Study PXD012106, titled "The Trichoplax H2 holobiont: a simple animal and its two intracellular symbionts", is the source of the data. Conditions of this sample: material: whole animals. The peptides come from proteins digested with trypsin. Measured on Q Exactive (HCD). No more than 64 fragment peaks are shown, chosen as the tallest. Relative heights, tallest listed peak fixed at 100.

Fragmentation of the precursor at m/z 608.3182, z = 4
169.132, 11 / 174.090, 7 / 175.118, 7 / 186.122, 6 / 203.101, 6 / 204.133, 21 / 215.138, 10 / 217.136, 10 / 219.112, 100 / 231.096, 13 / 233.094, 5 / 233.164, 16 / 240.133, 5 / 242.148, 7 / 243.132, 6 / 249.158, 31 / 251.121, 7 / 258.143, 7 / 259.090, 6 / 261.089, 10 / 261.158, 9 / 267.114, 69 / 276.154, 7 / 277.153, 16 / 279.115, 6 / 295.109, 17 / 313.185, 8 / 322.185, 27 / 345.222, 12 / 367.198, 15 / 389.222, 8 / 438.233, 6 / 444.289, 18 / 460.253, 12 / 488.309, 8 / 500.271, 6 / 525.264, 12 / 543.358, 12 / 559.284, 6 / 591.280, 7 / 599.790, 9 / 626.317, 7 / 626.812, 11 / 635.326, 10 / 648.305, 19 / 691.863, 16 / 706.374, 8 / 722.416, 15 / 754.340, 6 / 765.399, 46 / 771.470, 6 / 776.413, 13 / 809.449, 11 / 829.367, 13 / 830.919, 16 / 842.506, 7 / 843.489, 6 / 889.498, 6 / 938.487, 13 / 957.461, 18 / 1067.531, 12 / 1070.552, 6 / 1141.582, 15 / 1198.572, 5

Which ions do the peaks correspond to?
m/z 249.158: a2
m/z 258.143: y2-18
m/z 276.154: y2
m/z 277.153: b2
m/z 313.185: y5^2
m/z 488.309: y4
m/z 500.271: int(IKEE)
m/z 525.264: y9-18^2
m/z 591.280: y10-17^2
m/z 599.790: y10^2
m/z 722.416: y6
m/z 776.413: b6
m/z 809.449: y7
m/z 889.498: b7
m/z 938.487: y8
m/z 1067.531: y9
m/z 1198.572: y10

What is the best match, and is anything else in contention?
#1 LYIKEEITELMEESPHVIEK, confident
Probable co-eluting peptide: YMFLQAIKDEFAYGK, charge 3, m/z 608.64; its peaks: y2 204.133, b2 295.109, y3 367.198, y4 438.233, y7 829.367, y8 957.461, y9 1070.552, y10 1141.582